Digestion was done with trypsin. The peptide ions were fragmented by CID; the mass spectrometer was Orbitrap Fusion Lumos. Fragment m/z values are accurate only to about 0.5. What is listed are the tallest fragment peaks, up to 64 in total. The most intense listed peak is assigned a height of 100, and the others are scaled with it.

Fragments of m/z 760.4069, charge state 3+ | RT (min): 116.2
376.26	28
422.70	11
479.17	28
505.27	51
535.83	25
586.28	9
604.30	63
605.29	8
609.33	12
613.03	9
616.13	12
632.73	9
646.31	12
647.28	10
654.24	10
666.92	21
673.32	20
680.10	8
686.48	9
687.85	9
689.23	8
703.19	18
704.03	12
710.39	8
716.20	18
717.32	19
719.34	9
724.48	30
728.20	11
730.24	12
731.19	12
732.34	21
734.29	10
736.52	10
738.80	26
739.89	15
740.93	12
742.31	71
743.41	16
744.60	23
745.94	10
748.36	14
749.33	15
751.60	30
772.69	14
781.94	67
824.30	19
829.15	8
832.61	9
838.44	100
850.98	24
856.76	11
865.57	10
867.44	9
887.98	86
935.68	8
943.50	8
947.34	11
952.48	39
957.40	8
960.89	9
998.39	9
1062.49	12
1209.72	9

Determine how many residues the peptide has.
Peptide length = 15 residues.

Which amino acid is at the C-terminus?
Lysine (K).

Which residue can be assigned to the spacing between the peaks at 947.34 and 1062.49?
That is a gap of 115.15, so it matches aspartate (D) (residue mass 115.03).

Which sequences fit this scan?
[TMT6plex]-SHGFWLLFDDDIVEK[TMT6plex]
Probability correct: 99%

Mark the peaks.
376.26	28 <y1>
422.70	11 <b5 2+>
479.17	28 <b6 2+>
505.27	51 <y2>
535.83	25 <b7 2+>
586.28	9 <y3-H2O>
604.30	63 <y3>
605.29	8 <?>
609.33	12 <b8 2+>
613.03	9 <?>
616.13	12 <?>
632.73	9 <?>
646.31	12 <?>
647.28	10 <?>
654.24	10 <?>
666.92	21 <b9 2+>
673.32	20 <?>
680.10	8 <?>
686.48	9 <?>
687.85	9 <?>
689.23	8 <?>
703.19	18 <?>
704.03	12 <?>
710.39	8 <?>
716.20	18 <?>
717.32	19 <y4>
719.34	9 <?>
724.48	30 <b10 2+>
728.20	11 <?>
730.24	12 <?>
731.19	12 <?>
732.34	21 <?>
734.29	10 <?>
736.52	10 <?>
738.80	26 <?>
739.89	15 <?>
740.93	12 <?>
742.31	71 <?>
743.41	16 <?>
744.60	23 <?>
745.94	10 <?>
748.36	14 <?>
749.33	15 <?>
751.60	30 <?>
772.69	14 <?>
781.94	67 <b11 2+>
824.30	19 <?>
829.15	8 <?>
832.61	9 <y5>
838.44	100 <b12 2+>
850.98	24 <?>
856.76	11 <?>
865.57	10 <?>
867.44	9 <?>
887.98	86 <b13 2+>
935.68	8 <?>
943.50	8 <?>
947.34	11 <y6>
952.48	39 <b14 2+>
957.40	8 <b6>
960.89	9 <?>
998.39	9 <?>
1062.49	12 <y7>
1209.72	9 <y8>

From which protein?
Ubiquitin carboxyl-terminal hydrolase 46 (Usp46, P62069), residues 320 to 334.

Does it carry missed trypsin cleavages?
None present.

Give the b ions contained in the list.
b5, b6, b7, b8, b9, b10, b11, b12, b13 and b14.